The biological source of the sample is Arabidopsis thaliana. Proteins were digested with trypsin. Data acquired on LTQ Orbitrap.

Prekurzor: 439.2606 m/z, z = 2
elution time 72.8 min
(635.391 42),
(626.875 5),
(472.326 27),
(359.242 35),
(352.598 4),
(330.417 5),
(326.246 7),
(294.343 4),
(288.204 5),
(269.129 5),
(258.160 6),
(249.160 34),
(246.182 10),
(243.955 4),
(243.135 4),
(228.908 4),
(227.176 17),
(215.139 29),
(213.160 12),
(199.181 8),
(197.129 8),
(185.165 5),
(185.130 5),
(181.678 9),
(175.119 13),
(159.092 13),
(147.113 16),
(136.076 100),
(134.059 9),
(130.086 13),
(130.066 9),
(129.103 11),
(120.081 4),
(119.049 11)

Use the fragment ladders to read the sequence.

The precursor is at m/z 439.2606, its charge is 2+, and its neutral mass is 876.507 Da.

y series read C-terminus first; origin at water plus a proton (19.018):
y1 175.119: +156.101 = R
y2 288.204: +113.085 = L/I
y3 359.242: +71.038 = A
y4 472.326: +113.084 = L/I
y5 635.391: +163.065 = Y
MH+ exceeds the last y ion by 242.12, corresponding to a gap that fits E + L/I, or K + N (order open)

What the steps support is (242.12 Da)YLALR; they leave the rest open. L is written for L/I.

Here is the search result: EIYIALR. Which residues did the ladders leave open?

242.12 Da is EI, whose residues add up to 242.127.
Whole peptide: calculated 876.507 Da, measured 876.507.

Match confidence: 0.95
Fragment assignments:
imm. Y: 136.08
y1+: 175.12
internal IA: 185.13
a2+: 215.14
b2+: 243.14
y2+: 288.20
y3+: 359.24
y4+: 472.33
y5+: 635.39